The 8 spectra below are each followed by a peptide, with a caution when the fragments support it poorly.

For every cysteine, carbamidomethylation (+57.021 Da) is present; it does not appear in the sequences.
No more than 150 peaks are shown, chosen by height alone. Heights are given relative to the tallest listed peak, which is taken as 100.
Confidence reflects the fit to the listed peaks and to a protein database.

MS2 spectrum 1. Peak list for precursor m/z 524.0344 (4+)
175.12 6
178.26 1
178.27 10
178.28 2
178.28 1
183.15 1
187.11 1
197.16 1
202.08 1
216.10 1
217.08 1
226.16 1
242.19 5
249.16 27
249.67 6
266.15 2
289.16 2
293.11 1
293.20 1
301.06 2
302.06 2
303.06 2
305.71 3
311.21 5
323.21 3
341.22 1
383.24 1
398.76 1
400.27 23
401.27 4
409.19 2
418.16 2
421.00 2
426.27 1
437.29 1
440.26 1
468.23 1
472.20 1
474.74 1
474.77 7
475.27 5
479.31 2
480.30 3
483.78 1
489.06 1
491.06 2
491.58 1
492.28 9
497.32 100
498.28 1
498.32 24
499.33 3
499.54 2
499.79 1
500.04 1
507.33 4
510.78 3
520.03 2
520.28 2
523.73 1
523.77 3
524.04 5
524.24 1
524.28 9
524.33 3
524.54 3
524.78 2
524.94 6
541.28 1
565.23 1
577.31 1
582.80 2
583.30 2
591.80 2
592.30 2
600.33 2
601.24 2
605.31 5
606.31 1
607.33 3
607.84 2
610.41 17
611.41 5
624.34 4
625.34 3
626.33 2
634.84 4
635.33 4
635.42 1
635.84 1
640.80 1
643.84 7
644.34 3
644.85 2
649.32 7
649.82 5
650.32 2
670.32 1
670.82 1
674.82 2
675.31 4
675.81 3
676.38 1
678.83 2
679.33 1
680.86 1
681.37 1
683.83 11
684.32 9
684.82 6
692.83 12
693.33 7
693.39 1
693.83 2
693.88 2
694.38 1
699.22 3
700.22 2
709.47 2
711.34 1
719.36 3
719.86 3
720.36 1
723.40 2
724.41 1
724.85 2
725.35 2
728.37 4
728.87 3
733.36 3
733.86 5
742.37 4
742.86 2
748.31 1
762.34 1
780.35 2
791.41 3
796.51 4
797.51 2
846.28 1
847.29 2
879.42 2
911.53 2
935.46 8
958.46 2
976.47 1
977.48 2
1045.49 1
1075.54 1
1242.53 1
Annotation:
175.12  y1 +R
400.27  y3 +PK
497.32  y4 +P
249.16  y4²⁺
610.41  y5 +L
305.71  y5²⁺
709.47  y6 +V
796.51  y7 +S
398.76  y7²⁺
911.53  y8 +D
607.33  y11²⁺ +SNT
680.86  y12²⁺ +F
242.19  b2 +KI
409.19  b3 +S(ph)
605.31  b5 +PV
541.28  b9²⁺
591.80  b10²⁺ +T
649.32  b11²⁺ +D
692.83  b12²⁺ +S
742.37  b13²⁺ +V
383.24  y3-NH3
479.31  y4-H2O
480.30  y4-NH3
498.28  y9-NH3²⁺
311.21  b3-H3PO4
507.33  b5-H3PO4
635.42  b6-H3PO4
582.80  b10-H2O²⁺
600.33  b11-H3PO4²⁺
640.80  b11-NH3²⁺
643.84  b12-H3PO4²⁺
683.83  b12-H2O²⁺
733.36  b13-H2O²⁺
733.86  b13-NH3²⁺
577.31  a5
499.54  parent-H3PO4⁴⁺
524.04  parent⁴⁺
187.11  int. SV
202.08  int. SN
216.10  int. NT
217.08  int. TD
226.16  int. PK
323.21  int. PPK
418.16  int. SNTD
249.67  y4²⁺+i
401.27  y3+i
498.32  y4+i
499.33  y4+2i
499.79  parent-H3PO4⁴⁺+i
500.04  parent-H3PO4⁴⁺+2i
524.28  parent⁴⁺+i
524.54  parent⁴⁺+2i
524.78  parent⁴⁺+3i
583.30  b10-H2O²⁺+i
592.30  b10²⁺+i
606.31  b5+i
607.84  y11²⁺+i
611.41  y5+i
644.34  b12-H3PO4²⁺+i
644.85  b12-H3PO4²⁺+2i
649.82  b11²⁺+i
650.32  b11²⁺+2i
681.37  y12²⁺+i
684.32  b12-H2O²⁺+i
684.82  b12-H2O²⁺+2i
693.33  b12²⁺+i
693.83  b12²⁺+2i
742.86  b13²⁺+i
797.51  y7+i
Interpretation: KIS(ph)PVKFSNTDSVLPPKR, probability 99%
PTMs: phosphorylation on S3
Molecular formula: C91H154N25O29P
Mass error: +0.1 ppm
Backbone bonds with an ion: 13 of 17
Precursor neutral mass: 2092.108 Da
Residues whose order the peaks leave open: K1-I2, P4-V5, S8-N9, P16-K17

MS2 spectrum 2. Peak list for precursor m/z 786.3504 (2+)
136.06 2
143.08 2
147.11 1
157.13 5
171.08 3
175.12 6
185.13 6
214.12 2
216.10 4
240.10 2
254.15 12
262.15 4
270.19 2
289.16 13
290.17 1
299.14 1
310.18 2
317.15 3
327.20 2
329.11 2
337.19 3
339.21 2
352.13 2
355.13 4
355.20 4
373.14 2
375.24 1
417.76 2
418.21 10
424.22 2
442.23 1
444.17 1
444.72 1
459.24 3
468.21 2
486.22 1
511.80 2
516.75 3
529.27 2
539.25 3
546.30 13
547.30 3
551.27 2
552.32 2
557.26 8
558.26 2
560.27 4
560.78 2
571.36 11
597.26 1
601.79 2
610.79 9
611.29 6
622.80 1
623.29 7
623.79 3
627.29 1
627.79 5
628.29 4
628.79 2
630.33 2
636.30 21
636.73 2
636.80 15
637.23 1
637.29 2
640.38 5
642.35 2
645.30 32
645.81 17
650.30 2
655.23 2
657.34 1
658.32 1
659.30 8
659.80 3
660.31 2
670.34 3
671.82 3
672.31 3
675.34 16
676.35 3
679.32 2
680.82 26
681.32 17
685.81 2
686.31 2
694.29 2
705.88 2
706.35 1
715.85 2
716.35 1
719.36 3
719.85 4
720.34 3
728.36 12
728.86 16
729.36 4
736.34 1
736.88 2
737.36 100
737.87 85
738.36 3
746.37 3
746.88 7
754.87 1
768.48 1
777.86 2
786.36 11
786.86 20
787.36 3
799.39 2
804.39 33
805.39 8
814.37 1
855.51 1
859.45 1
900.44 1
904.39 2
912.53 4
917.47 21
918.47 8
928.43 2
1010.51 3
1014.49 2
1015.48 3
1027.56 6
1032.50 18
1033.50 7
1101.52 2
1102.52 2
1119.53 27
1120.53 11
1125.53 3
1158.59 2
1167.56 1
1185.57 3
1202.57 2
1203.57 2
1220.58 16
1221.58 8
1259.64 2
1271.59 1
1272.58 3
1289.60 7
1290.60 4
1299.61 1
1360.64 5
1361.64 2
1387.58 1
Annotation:
175.12  y1 +R
289.16  y2 +N
418.21  y3 +E
546.30  y4 +K
675.34  y5 +E
804.39  y6 +E
917.47  y7 +I
459.24  y7²⁺
1032.50  y8 +D
516.75  y8²⁺
1119.53  y9 +S
560.27  y9²⁺
1220.58  y10 +T
610.79  y10²⁺
1387.58  y11 +S(ph)
694.29  y11²⁺
185.13  b2 +LA
352.13  b3 +S(ph)
655.23  b6 +TSD
657.34  y5-H2O
658.32  y5-NH3
900.44  y7-NH3
1014.49  y8-H2O
1015.48  y8-NH3
1101.52  y9-H2O
551.27  y9-H2O²⁺
1202.57  y10-H2O
601.79  y10-H2O²⁺
1289.60  y11-H3PO4
645.30  y11-H3PO4²⁺
1360.64  y12-H3PO4
680.82  y12-H3PO4²⁺
254.15  b3-H3PO4
355.20  b4-H3PO4
442.23  b5-H3PO4
557.26  b6-H3PO4
670.34  b7-H3PO4
799.39  b8-H3PO4
928.43  b9-H3PO4
1185.57  b11-H3PO4
1299.61  b12-H3PO4
157.13  a2
737.36  parent-H3PO4²⁺
786.36  parent²⁺
290.17  y2+i
547.30  y4+i
558.26  b6-H3PO4+i
560.78  y9²⁺+i
611.29  y10²⁺+i
645.81  y11-H3PO4²⁺+i
676.35  y5+i
681.32  y12-H3PO4²⁺+i
737.87  parent-H3PO4²⁺+i
738.36  parent-H3PO4²⁺+2i
786.86  parent²⁺+i
787.36  parent²⁺+2i
805.39  y6+i
918.47  y7+i
1033.50  y8+i
1102.52  y9-H2O+i
1120.53  y9+i
1203.57  y10-H2O+i
1221.58  y10+i
1290.60  y11-H3PO4+i
1361.64  y12-H3PO4+i
Interpretation: LAS(ph)TSDIEEKENR, probability 99%
PTMs: phosphorylation on S3
Molecular formula: C60H103N18O29P
Mass error: -0.9 ppm
Backbone bonds with an ion: 11 of 12
Precursor neutral mass: 1570.686 Da
Residues whose order the peaks leave open: L1-A2

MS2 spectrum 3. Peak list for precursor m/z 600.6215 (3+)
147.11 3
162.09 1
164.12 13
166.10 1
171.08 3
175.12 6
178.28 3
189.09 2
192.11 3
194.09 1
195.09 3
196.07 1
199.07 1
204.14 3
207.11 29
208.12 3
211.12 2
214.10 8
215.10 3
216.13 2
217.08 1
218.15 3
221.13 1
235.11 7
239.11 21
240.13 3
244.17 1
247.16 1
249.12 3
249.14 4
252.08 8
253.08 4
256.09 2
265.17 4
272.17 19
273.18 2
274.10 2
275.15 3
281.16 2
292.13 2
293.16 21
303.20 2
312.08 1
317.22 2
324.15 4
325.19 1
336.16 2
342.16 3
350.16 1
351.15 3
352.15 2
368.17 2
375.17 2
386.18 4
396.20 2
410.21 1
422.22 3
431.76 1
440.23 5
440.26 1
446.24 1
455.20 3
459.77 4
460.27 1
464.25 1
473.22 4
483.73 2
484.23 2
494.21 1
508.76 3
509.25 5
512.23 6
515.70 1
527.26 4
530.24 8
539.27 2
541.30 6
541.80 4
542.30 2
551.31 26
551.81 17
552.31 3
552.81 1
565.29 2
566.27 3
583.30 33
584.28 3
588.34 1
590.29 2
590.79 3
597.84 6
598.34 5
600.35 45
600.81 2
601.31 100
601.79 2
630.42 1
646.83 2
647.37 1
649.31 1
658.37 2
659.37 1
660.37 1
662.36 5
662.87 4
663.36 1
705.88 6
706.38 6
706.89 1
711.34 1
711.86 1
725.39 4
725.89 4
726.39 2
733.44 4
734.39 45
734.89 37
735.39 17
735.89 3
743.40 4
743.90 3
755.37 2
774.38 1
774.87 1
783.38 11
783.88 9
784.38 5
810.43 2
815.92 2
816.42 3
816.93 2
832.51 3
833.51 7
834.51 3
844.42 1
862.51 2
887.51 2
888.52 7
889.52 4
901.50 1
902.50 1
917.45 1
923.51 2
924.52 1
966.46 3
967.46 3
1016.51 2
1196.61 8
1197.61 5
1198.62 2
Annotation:
175.12  y1 +R
272.17  y2 +P
649.31  y5 +PLS(ph)
1016.51  y9
508.76  y9²⁺
590.29  y10²⁺ +Y
646.83  y11²⁺ +L
783.38  y14²⁺ +GSE
235.11  b2 +AY
292.13  b3 +G
844.42  y7-H2O
459.77  y9-H3PO4²⁺
541.30  y10-H3PO4²⁺
597.84  y11-H3PO4²⁺
662.36  y12-H3PO4²⁺
705.88  y13-H3PO4²⁺
734.39  y14-H3PO4²⁺
774.38  y14-H2O²⁺
774.87  y14-NH3²⁺
815.92  y15-H3PO4²⁺
207.11  a2
256.09  int. GSE-H2O
274.10  int. GSE
375.17  int. YGPG
208.12  a2+i
273.18  y2+i
460.27  y9-H3PO4²⁺+i
541.80  y10-H3PO4²⁺+i
542.30  y10-H3PO4²⁺+2i
590.79  y10²⁺+i
598.34  y11-H3PO4²⁺+i
662.87  y12-H3PO4²⁺+i
663.36  y12-H3PO4²⁺+2i
706.38  y13-H3PO4²⁺+i
706.89  y13-H3PO4²⁺+2i
734.89  y14-H3PO4²⁺+i
735.39  y14-H3PO4²⁺+2i
735.89  y14-H3PO4²⁺+3i
783.88  y14²⁺+i
784.38  y14²⁺+2i
816.42  y15-H3PO4²⁺+i
816.93  y15-H3PO4²⁺+2i
Interpretation: AYGSELYGPGRPLS(ph)PR, probability 99%
PTMs: phosphorylation on S14
Molecular formula: C77H119N22O26P
Mass error: +1.3 ppm
Backbone bonds with an ion: 8 of 15
Precursor neutral mass: 1798.843 Da
Residues whose order the peaks leave open: A1-Y2, S4-E5, G8-R11, P12-S14

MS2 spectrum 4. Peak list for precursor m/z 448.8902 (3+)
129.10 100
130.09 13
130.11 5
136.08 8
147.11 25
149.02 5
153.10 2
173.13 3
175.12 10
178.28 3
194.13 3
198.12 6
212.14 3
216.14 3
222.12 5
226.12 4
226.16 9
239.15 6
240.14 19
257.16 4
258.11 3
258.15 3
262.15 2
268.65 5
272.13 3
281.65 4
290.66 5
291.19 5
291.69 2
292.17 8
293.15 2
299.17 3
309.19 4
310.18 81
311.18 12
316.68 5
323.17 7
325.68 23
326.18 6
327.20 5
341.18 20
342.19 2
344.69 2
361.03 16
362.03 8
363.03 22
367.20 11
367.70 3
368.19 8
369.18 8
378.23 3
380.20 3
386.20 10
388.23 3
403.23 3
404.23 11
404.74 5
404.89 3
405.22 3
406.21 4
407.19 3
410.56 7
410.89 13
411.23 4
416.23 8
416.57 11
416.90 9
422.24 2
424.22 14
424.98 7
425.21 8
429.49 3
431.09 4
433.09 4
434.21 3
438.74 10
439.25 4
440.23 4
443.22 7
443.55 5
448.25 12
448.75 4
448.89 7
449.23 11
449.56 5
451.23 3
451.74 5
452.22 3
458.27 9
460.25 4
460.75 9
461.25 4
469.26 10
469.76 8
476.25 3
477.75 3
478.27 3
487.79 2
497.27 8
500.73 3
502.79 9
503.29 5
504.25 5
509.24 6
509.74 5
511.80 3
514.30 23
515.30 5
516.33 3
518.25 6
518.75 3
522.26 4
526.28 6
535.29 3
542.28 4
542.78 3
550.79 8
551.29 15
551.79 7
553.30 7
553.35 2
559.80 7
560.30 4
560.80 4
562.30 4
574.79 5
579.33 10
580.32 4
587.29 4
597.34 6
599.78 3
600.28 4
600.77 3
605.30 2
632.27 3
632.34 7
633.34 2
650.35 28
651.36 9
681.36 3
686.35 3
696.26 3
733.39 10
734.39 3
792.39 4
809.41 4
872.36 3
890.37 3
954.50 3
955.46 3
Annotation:
147.11  y1 +K
310.18  y2 +Y
425.21  y3 +D
553.30  y4 +K
650.35  y5 +P
325.68  y5²⁺
257.16  b2 +KQ
386.20  b3 +E
514.30  b4 +K
518.25  b8²⁺
599.78  b9²⁺ +Y
129.10  y1-H2O
130.09  y1-NH3
292.17  y2-H2O
293.15  y2-NH3
407.19  y3-H2O
535.29  y4-H2O
632.34  y5-H2O
316.68  y5-H2O²⁺
733.39  y6-H3PO4
367.20  y6-H3PO4²⁺
559.80  y9-H3PO4²⁺
600.28  y9-NH3²⁺
239.15  b2-H2O
240.14  b2-NH3
368.19  b3-H2O
369.18  b3-NH3
497.27  b4-NH3
597.34  b5-H3PO4
299.17  b5-H3PO4²⁺
469.26  b8-H3PO4²⁺
509.24  b8-H2O²⁺
550.79  b9-H3PO4²⁺
416.23  parent-H3PO4³⁺
443.22  parent-NH3³⁺
448.89  parent³⁺
226.16  int. PK
258.11  int. QE
258.15  int. EK
341.18  int. PKD
504.25  int. PKDY
136.08  immonium Y
130.11  y1-H2O+i
311.18  y2+i
326.18  y5²⁺+i
342.19  int. PKD+i
367.70  y6-H3PO4²⁺+i
416.57  parent-H3PO4³⁺+i
416.90  parent-H3PO4³⁺+2i
443.55  parent-NH3³⁺+i
449.23  parent³⁺+i
449.56  parent³⁺+2i
469.76  b8-H3PO4²⁺+i
509.74  b8-H2O²⁺+i
515.30  b4+i
518.75  b8²⁺+i
560.30  y9-H3PO4²⁺+i
560.80  y9-H3PO4²⁺+2i
600.77  y9-NH3²⁺+i
633.34  y5-H2O+i
651.36  y5+i
734.39  y6-H3PO4+i
Interpretation: KQEKT(ph)PKDYK, probability 99%
PTMs: phosphorylation on T5
Molecular formula: C56H94N15O21P
Mass error: +0.1 ppm
Backbone bonds with an ion: 8 of 9
Precursor neutral mass: 1343.649 Da
Residues whose order the peaks leave open: K1-Q2

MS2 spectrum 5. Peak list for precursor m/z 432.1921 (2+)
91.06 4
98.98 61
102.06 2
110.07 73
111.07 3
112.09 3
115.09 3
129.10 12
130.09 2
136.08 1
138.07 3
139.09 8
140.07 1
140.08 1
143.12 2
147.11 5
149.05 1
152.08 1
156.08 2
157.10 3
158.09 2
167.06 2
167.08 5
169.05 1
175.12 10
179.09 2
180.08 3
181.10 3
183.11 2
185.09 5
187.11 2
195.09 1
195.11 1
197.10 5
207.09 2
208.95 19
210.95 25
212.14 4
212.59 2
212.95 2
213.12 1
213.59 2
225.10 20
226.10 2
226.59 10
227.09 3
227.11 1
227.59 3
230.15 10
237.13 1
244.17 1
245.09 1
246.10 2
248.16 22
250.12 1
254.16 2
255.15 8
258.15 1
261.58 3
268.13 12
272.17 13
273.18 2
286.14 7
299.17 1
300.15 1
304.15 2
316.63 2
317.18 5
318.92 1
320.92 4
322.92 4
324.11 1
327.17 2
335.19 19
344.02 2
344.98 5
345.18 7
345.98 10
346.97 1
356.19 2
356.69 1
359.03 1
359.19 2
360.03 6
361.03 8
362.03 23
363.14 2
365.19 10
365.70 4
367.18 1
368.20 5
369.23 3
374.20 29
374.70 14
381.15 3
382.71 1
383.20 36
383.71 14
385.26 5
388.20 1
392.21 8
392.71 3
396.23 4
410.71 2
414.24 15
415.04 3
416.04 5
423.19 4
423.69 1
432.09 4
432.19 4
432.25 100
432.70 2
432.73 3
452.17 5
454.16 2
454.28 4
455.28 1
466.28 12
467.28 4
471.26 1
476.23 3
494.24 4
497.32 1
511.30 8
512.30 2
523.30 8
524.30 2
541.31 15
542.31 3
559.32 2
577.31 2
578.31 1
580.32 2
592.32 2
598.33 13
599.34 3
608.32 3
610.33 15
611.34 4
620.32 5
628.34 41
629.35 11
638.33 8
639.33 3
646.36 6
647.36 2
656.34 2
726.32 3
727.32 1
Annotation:
175.12  y1 +R
272.17  y2 +P
385.26  y3 +L
726.32  y6 +SSS(ph)
225.10  b2 +HS
158.09  y1-NH3
254.16  y2-H2O
255.15  y2-NH3
454.28  y4-H3PO4
541.31  y5-H3PO4
628.34  y6-H3PO4
207.09  b2-H2O
381.15  b4-H3PO4
494.24  b5-H3PO4
197.10  a2
383.20  parent-H3PO4²⁺
423.19  parent-H2O²⁺
432.19  parent²⁺
110.07  immonium H
112.09  immonium R-NH3
111.07  immonium H+i
226.10  b2+i
273.18  y2+i
383.71  parent-H3PO4²⁺+i
423.69  parent-H2O²⁺+i
432.70  parent²⁺+i
455.28  y4-H3PO4+i
542.31  y5-H3PO4+i
629.35  y6-H3PO4+i
727.32  y6+i
Interpretation: HSSS(ph)LPR, probability 65% / HSS(ph)SLPR, probability 30%
Precursor neutral mass: 862.370 Da

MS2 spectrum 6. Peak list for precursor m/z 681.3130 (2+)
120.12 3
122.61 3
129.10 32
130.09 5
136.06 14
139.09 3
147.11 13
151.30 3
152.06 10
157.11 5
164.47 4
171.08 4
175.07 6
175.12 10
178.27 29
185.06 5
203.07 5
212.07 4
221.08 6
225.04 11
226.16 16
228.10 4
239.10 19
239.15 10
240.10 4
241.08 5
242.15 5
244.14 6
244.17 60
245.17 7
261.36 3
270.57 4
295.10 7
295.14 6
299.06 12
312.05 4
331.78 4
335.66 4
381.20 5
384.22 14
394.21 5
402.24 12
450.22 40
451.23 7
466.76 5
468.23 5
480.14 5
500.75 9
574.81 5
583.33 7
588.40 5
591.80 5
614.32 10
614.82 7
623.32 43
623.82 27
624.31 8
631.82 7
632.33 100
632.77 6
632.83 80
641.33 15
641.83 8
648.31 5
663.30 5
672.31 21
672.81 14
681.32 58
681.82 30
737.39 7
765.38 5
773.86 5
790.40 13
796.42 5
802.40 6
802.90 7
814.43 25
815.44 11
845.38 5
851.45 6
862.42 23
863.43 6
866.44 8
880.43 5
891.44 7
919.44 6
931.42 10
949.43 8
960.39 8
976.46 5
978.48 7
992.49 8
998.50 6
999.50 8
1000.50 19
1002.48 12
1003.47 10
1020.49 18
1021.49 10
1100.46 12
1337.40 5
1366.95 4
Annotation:
147.11  y1 +K
244.17  y2 +P
402.24  y4 +GT
814.43  y8
244.14  b2 +RS
381.20  b3 +H
960.39  b8
129.10  y1-H2O
130.09  y1-NH3
226.16  y2-H2O
384.22  y4-H2O
796.42  y8-H2O
450.22  b4-H3PO4
862.42  b8-H3PO4
919.44  b9-H3PO4
1020.49  b10-H3PO4
1100.46  b10-H2O
632.33  parent-H3PO4²⁺
672.31  parent-H2O²⁺
681.32  parent²⁺
245.17  y2+i
451.23  b4-H3PO4+i
632.83  parent-H3PO4²⁺+i
672.81  parent-H2O²⁺+i
681.82  parent²⁺+i
815.44  y8+i
863.43  b8-H3PO4+i
1021.49  b10-H3PO4+i
Interpretation: RSHS(ph)PSIDGTPK, probability 90% / RS(ph)HSPSIDGTPK, probability 5%
PTMs: phosphorylation on S4
Molecular formula: C53H89N18O22P
Mass error: -1.6 ppm
Backbone bonds with an ion: 6 of 11
Precursor neutral mass: 1360.611 Da
Residues whose order the peaks leave open: R1-S2, P5-D8, G9-T10

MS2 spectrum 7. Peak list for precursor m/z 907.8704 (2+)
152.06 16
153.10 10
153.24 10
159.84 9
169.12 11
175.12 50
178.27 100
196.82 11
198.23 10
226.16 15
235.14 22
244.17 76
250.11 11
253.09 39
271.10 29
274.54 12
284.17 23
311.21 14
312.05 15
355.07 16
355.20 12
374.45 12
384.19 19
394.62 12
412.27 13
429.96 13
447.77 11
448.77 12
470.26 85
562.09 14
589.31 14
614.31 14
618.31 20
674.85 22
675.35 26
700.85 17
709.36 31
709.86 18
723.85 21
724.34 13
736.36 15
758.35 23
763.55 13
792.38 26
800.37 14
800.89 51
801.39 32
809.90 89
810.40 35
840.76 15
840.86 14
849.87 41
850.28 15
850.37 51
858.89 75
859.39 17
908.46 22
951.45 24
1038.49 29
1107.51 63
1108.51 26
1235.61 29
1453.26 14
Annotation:
244.17  y2 +PK
470.26  y4 +PE
736.36  y6 +EH
951.45  y9 +SGA
1038.49  y10 +S
723.85  y13²⁺ +IKS(ph)
226.16  y2-H2O
355.20  y3-H2O
589.31  y5-H2O
1107.51  y11-H3PO4
1235.61  y12-H3PO4
618.31  y12-H3PO4²⁺
674.85  y13-H3PO4²⁺
758.35  y14-H3PO4²⁺
271.10  b3-H3PO4
384.19  b4-H3PO4
858.89  parent-H3PO4²⁺
675.35  y13-H3PO4²⁺+i
724.34  y13²⁺+i
859.39  parent-H3PO4²⁺+i
1108.51  y11-H3PO4+i
Interpretation: NSS(ph)IKS(ph)SSGAEHPEPK, probability 75% / NS(ph)SIKS(ph)SSGAEHPEPK, probability 15% / NSS(ph)IKSS(ph)SGAEHPEPK, probability 5%
Precursor neutral mass: 1813.726 Da

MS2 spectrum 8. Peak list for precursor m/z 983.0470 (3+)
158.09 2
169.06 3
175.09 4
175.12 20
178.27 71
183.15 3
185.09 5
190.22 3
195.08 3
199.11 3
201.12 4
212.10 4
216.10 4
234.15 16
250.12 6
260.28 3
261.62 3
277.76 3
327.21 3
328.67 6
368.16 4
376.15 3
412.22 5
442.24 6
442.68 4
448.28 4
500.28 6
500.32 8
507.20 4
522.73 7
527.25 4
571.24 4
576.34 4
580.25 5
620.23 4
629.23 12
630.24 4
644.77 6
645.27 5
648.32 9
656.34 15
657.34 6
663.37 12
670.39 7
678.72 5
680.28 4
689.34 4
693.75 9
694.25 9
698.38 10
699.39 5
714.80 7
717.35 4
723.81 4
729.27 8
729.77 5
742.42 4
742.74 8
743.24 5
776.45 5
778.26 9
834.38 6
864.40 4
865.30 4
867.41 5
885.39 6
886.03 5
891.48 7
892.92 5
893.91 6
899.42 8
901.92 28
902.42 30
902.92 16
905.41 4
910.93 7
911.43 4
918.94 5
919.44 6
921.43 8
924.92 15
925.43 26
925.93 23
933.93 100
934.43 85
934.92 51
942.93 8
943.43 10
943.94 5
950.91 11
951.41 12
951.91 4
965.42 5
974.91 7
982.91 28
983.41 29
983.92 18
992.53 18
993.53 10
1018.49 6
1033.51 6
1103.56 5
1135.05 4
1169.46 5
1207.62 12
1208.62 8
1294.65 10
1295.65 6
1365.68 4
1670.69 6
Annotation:
234.15  y2 +SK
448.28  y4 +TI
576.34  y5 +Q
663.37  y6 +S
776.45  y7 +L
891.48  y8 +D
992.53  y9 +T
1207.62  y11 +SQ
1294.65  y12 +S
1365.68  y13 +A
327.21  b3 +GLR
442.24  b4 +D
1103.56  y10-NH3
925.43  y17-H2O²⁺
648.32  b6-H3PO4
729.27  b6-NH3
742.74  b12-H3PO4²⁺
778.26  b13-H3PO4²⁺
865.30  b15-H3PO4²⁺
743.24  b12-H3PO4²⁺+i
925.93  y17-H2O²⁺+i
993.53  y9+i
1208.62  y11+i
1295.65  y12+i
Interpretation: GLRDS(ph)HS(ph)S(ph)EEDEASSQTDLSQTISK, probability 99%
PTMs: phosphorylation on S5, phosphorylation on S7 and phosphorylation on S8
Molecular formula: C107H178N33O58P3
Mass error: -0.5 ppm
Backbone bonds with an ion: 12 of 24
Precursor neutral mass: 2946.119 Da
Residues whose order the peaks leave open: G1-R3, S5-E12, S15-Q16, T22-I23, S24-K25

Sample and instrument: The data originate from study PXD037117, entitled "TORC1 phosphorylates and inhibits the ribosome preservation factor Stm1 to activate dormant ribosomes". Species listed for the study: Saccharomyces cerevisiae and Homo sapiens. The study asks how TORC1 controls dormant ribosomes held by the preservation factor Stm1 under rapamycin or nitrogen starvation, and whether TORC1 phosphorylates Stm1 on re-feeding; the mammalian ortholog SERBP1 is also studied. Spectra from Orbitrap Fusion Lumos.